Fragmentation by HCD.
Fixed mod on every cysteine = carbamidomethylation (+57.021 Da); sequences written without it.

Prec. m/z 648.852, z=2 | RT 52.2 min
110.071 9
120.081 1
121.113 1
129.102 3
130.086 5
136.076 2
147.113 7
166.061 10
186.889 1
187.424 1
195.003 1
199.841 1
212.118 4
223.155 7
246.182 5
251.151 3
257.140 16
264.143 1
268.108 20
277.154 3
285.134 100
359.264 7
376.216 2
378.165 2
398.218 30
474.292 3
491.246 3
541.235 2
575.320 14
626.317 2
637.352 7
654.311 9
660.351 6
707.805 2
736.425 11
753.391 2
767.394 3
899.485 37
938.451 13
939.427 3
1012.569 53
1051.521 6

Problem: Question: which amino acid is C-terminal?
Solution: The residue is lysine (K).

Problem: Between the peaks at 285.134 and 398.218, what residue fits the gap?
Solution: The spacing of 113.084 matches leucine or isoleucine (L/I), whose residue mass is 113.084.

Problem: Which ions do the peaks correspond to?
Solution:
110.071,H immonium
120.081,F immonium
129.102,y1-H2O
130.086,y1-NH3
136.076,Y immonium
147.113,y1
223.155,HI-CO internal
246.182,y2
251.151,HI internal
257.140,a2
277.154,IY internal
285.134,b2
359.264,y3
378.165,VYD internal
398.218,b3
474.292,y4
491.246,VYDL internal
575.320,y9 2+
637.352,y5
660.351,b5
736.425,y6
899.485,y7
938.451,b7
1012.569,y8
1051.521,b8

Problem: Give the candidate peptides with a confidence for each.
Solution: FHIYVYDLVK (very high)